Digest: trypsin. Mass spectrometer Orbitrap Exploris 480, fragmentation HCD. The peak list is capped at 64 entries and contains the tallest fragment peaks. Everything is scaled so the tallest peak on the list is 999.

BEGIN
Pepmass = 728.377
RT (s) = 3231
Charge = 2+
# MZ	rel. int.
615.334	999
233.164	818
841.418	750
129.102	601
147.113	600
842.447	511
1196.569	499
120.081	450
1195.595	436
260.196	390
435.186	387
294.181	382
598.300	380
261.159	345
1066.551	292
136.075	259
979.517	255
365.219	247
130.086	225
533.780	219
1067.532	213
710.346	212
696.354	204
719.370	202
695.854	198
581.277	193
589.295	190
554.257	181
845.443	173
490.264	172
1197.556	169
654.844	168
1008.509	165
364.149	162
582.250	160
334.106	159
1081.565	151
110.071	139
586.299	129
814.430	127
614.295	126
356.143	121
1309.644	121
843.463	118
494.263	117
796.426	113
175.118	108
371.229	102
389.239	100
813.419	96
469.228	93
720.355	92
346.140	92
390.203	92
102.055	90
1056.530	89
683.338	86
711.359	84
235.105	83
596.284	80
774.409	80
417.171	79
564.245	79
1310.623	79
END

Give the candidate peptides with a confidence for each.
#1 FIESHNIPEELK, probability 99%

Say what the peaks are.
147.113 = y1 +K, 260.196 = y2 +L, 389.239 = y3 +E, 615.334 = y5 +PE, 979.517 = y8 +HNI, 490.264 = y8++, 1066.551 = y9 +S, 533.780 = y9++, 1195.595 = y10 +E, 598.300 = y10++, 654.844 = y11++ +I, 261.159 = b2 +FI, 390.203 = b3 +E, 614.295 = b5 +SH, 841.418 = b7 +NI, 1196.569 = b10 +PEE, 1309.644 = b11 +L, 129.102 = y1-H2O, 130.086 = y1-NH3, 371.229 = y3-H2O, 589.295 = y10-H2O++, 596.284 = b5-H2O, 233.164 = a2, 586.299 = a5, 813.419 = a7, 719.370 = prec-H2O++, 356.143 = internal-PEE, 469.228 = internal-IPEE, 102.055 = E immonium, 110.071 = H immonium, 120.081 = F immonium